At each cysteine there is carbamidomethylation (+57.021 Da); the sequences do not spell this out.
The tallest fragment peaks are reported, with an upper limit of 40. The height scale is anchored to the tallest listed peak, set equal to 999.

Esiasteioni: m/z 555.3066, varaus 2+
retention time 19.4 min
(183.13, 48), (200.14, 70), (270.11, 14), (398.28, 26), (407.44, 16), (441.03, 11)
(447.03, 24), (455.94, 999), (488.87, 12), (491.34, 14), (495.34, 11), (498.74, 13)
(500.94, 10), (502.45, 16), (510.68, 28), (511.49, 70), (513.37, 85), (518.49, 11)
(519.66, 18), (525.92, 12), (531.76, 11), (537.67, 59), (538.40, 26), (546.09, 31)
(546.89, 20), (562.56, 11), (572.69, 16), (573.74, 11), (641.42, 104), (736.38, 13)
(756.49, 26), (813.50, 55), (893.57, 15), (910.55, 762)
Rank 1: AQPGDKPIQR (prob. 99%)
Elemental formula: C47H80N16O15 | Mass error: -0.2 ppm | Cleavages seen: 5 of 9 | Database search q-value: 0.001 | Residues the ladder does not order: A1-Q2, P7-R10
Fragment matches: 183.13: b2-NH3 | 200.14: b2 | 447.03: y8-H2O²⁺ | 455.94: y8²⁺ | 513.37: y4 | 641.42: y5 | 756.49: y6 | 813.50: y7 | 910.55: y8

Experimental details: Sample conditions: run type: fraction series; organism: Candidatus Nanohaloarchaeum antarcticus with Halorubrum lacusprofundi (enrichment co-culture); material: cells (whole cell protein extract); extract: SDS-PAGE gel slice, in-gel trypsin digest; fraction: gel slice 175-315 kDa. The protease here was trypsin. The mass spectrometer used for acquisition was Orbitrap Fusion Lumos. MS2 resolution: low (0.5 m/z tolerance).